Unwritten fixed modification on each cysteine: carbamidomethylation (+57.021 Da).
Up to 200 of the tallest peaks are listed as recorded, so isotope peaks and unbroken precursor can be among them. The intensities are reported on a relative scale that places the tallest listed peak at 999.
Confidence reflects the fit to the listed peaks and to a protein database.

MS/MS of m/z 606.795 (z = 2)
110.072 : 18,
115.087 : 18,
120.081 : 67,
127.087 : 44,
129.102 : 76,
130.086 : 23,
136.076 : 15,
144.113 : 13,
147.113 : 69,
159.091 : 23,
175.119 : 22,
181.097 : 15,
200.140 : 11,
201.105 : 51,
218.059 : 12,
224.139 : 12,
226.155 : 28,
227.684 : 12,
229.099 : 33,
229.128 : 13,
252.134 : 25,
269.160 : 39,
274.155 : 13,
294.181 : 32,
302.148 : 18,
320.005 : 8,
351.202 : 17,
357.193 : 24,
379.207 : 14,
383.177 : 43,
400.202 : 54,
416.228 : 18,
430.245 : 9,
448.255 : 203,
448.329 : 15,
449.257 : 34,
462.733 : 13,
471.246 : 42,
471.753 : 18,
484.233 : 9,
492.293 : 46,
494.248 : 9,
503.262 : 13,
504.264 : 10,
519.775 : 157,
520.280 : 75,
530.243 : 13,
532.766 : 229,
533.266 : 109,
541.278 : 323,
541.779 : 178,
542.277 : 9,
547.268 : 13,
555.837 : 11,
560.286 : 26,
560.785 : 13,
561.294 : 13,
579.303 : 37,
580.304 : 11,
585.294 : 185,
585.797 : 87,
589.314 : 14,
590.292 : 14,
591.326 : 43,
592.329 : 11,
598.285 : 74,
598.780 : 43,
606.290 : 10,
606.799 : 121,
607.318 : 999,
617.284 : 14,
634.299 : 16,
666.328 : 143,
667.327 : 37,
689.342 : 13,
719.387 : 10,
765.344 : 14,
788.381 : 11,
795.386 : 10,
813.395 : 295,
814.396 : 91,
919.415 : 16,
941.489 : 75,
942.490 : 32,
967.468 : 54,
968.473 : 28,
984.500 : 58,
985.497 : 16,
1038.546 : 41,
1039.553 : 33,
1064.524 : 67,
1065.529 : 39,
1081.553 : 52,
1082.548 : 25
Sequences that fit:
#1 MPK[Carbamyl]FSMPGFK, 70%
#2 [Carbamyl]-MPKFSMPGFK, 20%
#3 anything else, 10%
Same sequence; the site is what is uncertain.
Protein: Neuroblast differentiation-associated protein AHNAK (AHNAK, Q09666)
Peaks accounted for (first sequence): 147.113 (y1), 294.181 (y2), 351.202 (y3), 448.255 (y4), 666.328 (y6), 813.395 (y7), 984.500 (y8), 1081.553 (y9), 541.278 (y9^2), 229.099 (b2), 400.202 (b3), 547.268 (b4), 634.299 (b5), 765.344 (b6), 383.177 (b6^2), 919.415 (b8), 129.102 (y1-H2O), 130.086 (y1-NH3), 430.245 (y4-H2O), 795.386 (y7-H2O), 967.468 (y8-NH3), 1064.524 (y9-NH3), 532.766 (y9-NH3^2), 530.243 (b4-NH3), 201.105 (a2), 598.285 (precursor-NH3^2), 606.799 (precursor^2), 269.160 (int PK[Carbamyl]), 302.148 (int PGF), 416.228 (int PK[Carbamyl]F), 503.262 (int PK[Carbamyl]FS), 120.081 (imm. F), 449.257 (y4 iso1), 533.266 (y9-NH3^2 iso1), 541.779 (y9^2 iso1), 542.277 (y9^2 iso2), 667.327 (y6 iso1), 814.396 (y7 iso1), 968.473 (y8-NH3 iso1), 985.497 (y8 iso1), 1065.529 (y9-NH3 iso1), 1082.548 (y9 iso1)

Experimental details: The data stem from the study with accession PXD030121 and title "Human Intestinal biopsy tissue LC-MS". This sample is of Homo sapiens origin. Conditions of this sample: material: colon biopsy tissue; clinical group: severe ulcerative colitis; treatment: none (no infliximab history). Proteins were digested with trypsin. For these measurements the instrument was Orbitrap Exploris 480 and fragmentation was done by HCD.